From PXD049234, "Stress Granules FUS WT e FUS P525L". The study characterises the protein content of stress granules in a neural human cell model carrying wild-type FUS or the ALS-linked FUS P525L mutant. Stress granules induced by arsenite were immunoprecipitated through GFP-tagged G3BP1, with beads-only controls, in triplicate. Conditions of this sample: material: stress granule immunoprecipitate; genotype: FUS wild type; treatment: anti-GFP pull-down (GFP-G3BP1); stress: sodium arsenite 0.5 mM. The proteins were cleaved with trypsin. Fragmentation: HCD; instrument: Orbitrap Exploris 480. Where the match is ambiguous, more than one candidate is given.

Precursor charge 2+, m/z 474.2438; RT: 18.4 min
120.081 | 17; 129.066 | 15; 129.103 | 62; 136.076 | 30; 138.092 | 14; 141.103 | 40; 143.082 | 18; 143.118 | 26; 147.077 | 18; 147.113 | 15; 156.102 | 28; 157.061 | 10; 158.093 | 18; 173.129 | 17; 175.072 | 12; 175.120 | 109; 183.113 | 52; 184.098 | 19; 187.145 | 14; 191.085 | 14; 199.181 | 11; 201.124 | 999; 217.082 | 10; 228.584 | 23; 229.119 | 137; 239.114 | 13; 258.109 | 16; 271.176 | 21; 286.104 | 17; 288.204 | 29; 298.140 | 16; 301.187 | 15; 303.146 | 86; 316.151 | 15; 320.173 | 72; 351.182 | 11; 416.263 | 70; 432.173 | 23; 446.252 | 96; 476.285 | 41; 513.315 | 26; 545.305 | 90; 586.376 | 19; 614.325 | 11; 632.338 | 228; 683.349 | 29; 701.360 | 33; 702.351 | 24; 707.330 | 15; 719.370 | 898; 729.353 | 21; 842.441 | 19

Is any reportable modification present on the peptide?
No, none.

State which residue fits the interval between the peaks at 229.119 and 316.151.
A gap of 87.032 fits serine (S), residue mass 87.032.

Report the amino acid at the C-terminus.
R, arginine.

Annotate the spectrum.
175.120: y1 +R; 288.204: y2 +I; 416.263: y3 +Q; 545.305: y4 +E; 632.338: y5 +S; 719.370: y6 +S; 229.119: b2 +DL; 316.151: b3 +S; 158.093: y1-NH3; 271.176: y2-NH3; 614.325: y5-H2O; 701.360: y6-H2O; 351.182: y6-H2O^2+; 298.140: b3-H2O; 201.124: a2; 147.077: int. SS-CO; 157.061: int. SS-H2O; 175.072: int. SS; 217.082: int. SE; 258.109: int. EQ; 432.173: int. SSEQ

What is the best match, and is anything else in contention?
#1 DLSSEQIR (prob. 99%)

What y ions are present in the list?
y1, y2, y3, y4, y5 and y6.

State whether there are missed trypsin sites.
No site was missed.